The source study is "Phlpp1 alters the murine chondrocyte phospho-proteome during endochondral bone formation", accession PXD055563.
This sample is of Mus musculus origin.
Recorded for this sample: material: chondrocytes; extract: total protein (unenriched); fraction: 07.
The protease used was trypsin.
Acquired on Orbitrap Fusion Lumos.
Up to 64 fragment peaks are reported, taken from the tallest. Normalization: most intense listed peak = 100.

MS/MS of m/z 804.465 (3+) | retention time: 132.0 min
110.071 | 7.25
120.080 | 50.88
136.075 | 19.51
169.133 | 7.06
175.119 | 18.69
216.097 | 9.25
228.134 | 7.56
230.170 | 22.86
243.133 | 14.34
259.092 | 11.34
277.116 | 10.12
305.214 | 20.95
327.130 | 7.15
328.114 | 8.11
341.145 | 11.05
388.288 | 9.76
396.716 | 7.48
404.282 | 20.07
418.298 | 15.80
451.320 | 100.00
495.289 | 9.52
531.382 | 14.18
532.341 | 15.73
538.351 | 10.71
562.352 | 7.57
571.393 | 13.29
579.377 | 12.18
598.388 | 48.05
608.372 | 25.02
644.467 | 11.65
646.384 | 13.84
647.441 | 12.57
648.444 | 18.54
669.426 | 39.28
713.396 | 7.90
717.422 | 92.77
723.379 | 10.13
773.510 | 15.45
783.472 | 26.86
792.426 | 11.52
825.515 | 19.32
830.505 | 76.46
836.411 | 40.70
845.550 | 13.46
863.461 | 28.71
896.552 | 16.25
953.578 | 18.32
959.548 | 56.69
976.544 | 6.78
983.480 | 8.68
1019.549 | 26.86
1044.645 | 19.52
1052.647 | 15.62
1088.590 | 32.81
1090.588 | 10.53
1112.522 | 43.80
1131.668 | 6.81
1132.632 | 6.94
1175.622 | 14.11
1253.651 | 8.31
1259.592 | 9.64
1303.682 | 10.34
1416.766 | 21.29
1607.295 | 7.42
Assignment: [TMTpro]-VQGGALEESQLVAGVAFK[TMTpro] (0.99)
Mods: a TMTpro tag on the N-terminus and a TMTpro tag on K18
Chemical formula: C96[13C]14H181N23[15N]4O32
Organism: Mus musculus
Precursor neutral mass: 2410.373 Da
Residues whose order the peaks leave open: G14-V15
Assigned peaks:
451.320 y1
598.388 y2
669.426 y3
825.515 y5
896.552 y6
404.282 b1
532.341 b2
646.384 b4
717.422 b5
830.505 b6
959.548 b7
1088.590 b8
1175.622 b9
1303.682 b10
1416.766 b11
216.097 int SQ
228.134 int VAG
243.133 int LE
259.092 int EE
120.080 Imm-F
305.214 whole tag